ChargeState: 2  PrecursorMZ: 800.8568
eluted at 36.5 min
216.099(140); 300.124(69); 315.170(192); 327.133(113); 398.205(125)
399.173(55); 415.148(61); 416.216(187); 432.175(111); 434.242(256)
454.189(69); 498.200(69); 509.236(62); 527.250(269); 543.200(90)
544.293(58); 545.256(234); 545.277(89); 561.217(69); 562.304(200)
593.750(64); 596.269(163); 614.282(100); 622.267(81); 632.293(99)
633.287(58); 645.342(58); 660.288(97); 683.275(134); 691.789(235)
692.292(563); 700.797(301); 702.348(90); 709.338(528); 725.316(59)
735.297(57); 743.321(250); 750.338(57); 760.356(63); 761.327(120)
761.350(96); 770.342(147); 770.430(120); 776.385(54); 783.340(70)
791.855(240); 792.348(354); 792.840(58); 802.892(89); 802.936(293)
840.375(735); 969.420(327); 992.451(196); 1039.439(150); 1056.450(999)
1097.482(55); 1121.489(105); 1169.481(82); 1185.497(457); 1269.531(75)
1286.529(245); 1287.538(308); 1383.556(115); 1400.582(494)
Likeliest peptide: TVNTESEMM[Oxidation]QC[Propionamide]LK
Match probability: 0.98
PTMs: oxidation on M9 and propionamide on C11
Matched intensity: 78%
Bond coverage: 10 of 12
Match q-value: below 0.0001
Species: Homo sapiens
Neutral mass: 1599.699 Da
Interpreted peaks: 216.099 NT internal; 315.170 b3+; 398.205 b4-H2O+; 416.216 b4+; 432.175 NTES internal; 434.242 y3+; 527.250 b5-H2O+; 544.293 y4-H2O+; 545.256 b5+; 545.277 y4-NH3+; 562.304 y4+; 614.282 b6-H2O+; 632.293 b6+; 645.342 y5-CH4SO+; 691.789 y11-H2O++; 692.292 y11-NH3++; 700.797 y11++; 709.338 y5+; 743.321 b7-H2O+; 750.338 y12++; 761.327 b7+; 776.385 y6-CH4SO+; 791.855 parent-H2O++; 792.348 parent-NH3++; 840.375 y6+; 969.420 y7+; 992.451 y8-CH4SO+; 1039.439 y8-NH3+; 1056.450 y8+; 1121.489 y9-CH4SO+; 1185.497 y9+; 1269.531 y10-NH3+; 1286.529 y10+; 1287.538 y10+ 13C; 1383.556 y11-NH3+; 1400.582 y11+

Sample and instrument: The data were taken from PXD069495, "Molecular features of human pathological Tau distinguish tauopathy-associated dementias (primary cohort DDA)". Taxon: Homo sapiens. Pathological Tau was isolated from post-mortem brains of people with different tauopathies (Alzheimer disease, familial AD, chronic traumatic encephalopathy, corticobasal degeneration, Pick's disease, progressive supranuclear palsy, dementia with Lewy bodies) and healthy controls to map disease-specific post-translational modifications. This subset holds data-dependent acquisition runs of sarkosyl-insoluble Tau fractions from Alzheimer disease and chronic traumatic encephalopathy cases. Conditions of this sample: material: cerebral cortex; clinical group: chronic traumatic encephalopathy; extract: sarkosyl-insoluble fraction. Digested with trypsin. For these measurements the instrument was timsTOF Pro.